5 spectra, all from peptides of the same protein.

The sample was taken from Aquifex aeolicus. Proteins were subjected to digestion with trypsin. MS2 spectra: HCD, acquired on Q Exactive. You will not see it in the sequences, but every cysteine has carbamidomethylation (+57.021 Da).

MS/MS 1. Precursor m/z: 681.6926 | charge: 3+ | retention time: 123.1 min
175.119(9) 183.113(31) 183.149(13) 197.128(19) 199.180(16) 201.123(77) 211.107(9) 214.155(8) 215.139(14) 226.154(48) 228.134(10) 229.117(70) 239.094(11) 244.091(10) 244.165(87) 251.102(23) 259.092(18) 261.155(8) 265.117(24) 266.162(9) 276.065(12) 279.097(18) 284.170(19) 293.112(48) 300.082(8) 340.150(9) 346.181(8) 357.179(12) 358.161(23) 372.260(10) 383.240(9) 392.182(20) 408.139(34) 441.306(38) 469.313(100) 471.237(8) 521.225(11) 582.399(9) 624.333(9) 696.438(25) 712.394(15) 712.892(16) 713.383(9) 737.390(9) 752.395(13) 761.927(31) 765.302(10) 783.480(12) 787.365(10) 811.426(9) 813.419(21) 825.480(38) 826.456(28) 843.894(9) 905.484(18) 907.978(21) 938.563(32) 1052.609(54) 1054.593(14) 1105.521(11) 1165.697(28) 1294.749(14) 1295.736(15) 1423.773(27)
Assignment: IDYEVEEINLENIPKPK
ID confidence: 0.99
Could also be: none
Fragment assignments: 201.123 = a2+, 211.107 = b2-H2O+, 226.154 = y2-H2O+, 228.134 = internal IN, 229.117 = b2+, 244.091 = internal EN, 244.165 = y2+, 251.102 = internal DY-CO, 259.092 = internal EE, 265.117 = internal YE-CO, 279.097 = internal DY, 293.112 = internal YE, 340.150 = internal EVE-H2O, 357.179 = internal EIN, 358.161 = internal EVE, 372.260 = y3+, 392.182 = b3+, 408.139 = internal DYE, 469.313 = y4+, 521.225 = b4+, 582.399 = y5+, 696.438 = y6+, 712.394 = y12++, 712.892 = y12++ isotope, 761.927 = y13++, 825.480 = y7+, 826.456 = y14++, 907.978 = y15++, 938.563 = y8+, 1052.609 = y9+, 1105.521 = b9+, 1165.697 = y10+, 1294.749 = y11+, 1423.773 = y12+

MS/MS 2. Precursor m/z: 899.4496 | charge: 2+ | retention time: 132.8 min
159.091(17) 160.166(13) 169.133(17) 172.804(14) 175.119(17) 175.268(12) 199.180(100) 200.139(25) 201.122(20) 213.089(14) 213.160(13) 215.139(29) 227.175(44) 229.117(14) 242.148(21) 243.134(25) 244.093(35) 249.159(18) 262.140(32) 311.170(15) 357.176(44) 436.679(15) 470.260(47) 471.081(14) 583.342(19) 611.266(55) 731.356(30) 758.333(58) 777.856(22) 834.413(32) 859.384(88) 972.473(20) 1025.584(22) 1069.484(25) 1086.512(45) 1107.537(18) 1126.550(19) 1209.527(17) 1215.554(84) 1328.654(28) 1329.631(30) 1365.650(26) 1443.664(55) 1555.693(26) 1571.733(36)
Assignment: ILQDIENLTFGYEDK
ID confidence: 0.99
Could also be: none
Fragment assignments: 199.180 = a2+, 201.122 = internal DI-CO, 215.139 = internal LT, 227.175 = b2+, 229.117 = internal DI, 242.148 = internal LQ, 243.134 = internal IE, 244.093 = internal QD, 262.140 = y2+, 357.176 = internal LQD, 470.260 = b4+, 583.342 = b5+, 611.266 = y5+, 758.333 = y6+, 777.856 = y13-NH3++, 859.384 = y7+, 972.473 = y8+, 1069.484 = y9-NH3+, 1086.512 = y9+, 1215.554 = y10+, 1328.654 = y11+, 1443.664 = y12+, 1571.733 = y13+

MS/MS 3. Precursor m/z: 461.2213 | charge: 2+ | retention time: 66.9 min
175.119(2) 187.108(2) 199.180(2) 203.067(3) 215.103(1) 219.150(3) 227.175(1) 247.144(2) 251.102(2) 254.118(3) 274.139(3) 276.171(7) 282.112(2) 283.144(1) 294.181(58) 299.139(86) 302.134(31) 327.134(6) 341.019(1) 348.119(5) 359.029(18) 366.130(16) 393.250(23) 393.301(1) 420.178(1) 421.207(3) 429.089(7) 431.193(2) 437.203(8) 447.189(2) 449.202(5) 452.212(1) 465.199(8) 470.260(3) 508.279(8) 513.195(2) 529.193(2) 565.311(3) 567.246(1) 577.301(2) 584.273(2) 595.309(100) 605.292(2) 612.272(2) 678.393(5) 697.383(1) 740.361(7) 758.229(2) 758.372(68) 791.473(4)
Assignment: YYSDVFK
ID confidence: 0.99
Could also be: none
Fragment assignments: 187.108 = internal DV-CO, 203.067 = internal SD, 215.103 = internal DV, 219.150 = internal VF-CO, 247.144 = internal VF, 251.102 = internal YS, 276.171 = y2-H2O+, 294.181 = y2+, 299.139 = a2+, 302.134 = internal SDV, 327.134 = b2+, 348.119 = internal YSD-H2O, 366.130 = internal YSD, 393.250 = y3+, 449.202 = internal SDVF, 452.212 = precursor-H2O++, 465.199 = internal YSDV, 508.279 = y4+, 529.193 = b4+, 577.301 = y5-H2O+, 595.309 = y5+, 740.361 = y6-H2O+, 758.372 = y6+

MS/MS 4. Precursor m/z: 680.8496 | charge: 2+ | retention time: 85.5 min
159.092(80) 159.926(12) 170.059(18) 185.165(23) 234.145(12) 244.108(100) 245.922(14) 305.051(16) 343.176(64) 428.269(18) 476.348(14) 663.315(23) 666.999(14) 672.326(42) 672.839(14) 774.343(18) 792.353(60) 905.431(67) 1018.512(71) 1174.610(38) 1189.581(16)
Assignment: WGVLIEEHYSK
ID confidence: 0.99
Could also be: none
Fragment assignments: 159.092 = immonium W, 234.145 = y2+, 244.108 = b2+, 343.176 = b3+, 663.315 = y5+, 774.343 = y6-H2O+, 792.353 = y6+, 905.431 = y7+, 1018.512 = y8+, 1174.610 = y10+

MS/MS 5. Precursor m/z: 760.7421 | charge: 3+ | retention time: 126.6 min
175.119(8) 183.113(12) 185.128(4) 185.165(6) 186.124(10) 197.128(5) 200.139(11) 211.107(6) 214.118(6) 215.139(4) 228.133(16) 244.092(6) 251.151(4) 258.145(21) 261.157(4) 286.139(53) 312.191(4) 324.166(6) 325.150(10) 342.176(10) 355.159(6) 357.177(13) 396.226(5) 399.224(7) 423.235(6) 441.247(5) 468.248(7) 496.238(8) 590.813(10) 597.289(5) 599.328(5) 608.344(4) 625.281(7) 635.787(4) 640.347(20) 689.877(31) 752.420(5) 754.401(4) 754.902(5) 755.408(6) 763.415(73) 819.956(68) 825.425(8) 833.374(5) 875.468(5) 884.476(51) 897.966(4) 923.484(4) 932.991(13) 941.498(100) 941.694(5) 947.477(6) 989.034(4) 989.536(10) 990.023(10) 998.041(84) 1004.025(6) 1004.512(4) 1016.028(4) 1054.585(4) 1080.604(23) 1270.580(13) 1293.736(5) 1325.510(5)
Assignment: DGILNELFVVQARPETVHSR
ID confidence: 0.99
Could also be: none
Fragment assignments: 175.119 = y1+, 200.139 = internal LN-CO, 228.133 = internal LN, 244.092 = internal NE, 258.145 = a3+, 261.157 = internal LF, 286.139 = b3+, 324.166 = internal VHS, 357.177 = internal LNE, 399.224 = b4+, 496.238 = b5-NH3+, 590.813 = y10++, 599.328 = y5+, 625.281 = b6-NH3+, 640.347 = y11++, 689.877 = y12++, 754.902 = y13-NH3++, 755.408 = y13-NH3++ isotope, 763.415 = y13++, 819.956 = y14++, 825.425 = y7+, 875.468 = y15-H2O++, 884.476 = y15++, 932.991 = b17-NH3++, 941.498 = b17++, 989.034 = y17-H2O++, 989.536 = y17-NH3++, 998.041 = y17++, 1054.585 = y18++

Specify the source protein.
Phosphoenolpyruvate synthase (ppsA, O67899).

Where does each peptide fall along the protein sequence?
WGVLIEEHYSK (304-314), DGILNELFVVQARPETVHSR (329-348), IDYEVEEINLENIPKPK (479-495), ILQDIENLTFGYEDK (595-609), YYSDVFK (671-677).

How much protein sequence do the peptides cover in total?
Residue count: 70 covered of 856 total (8%).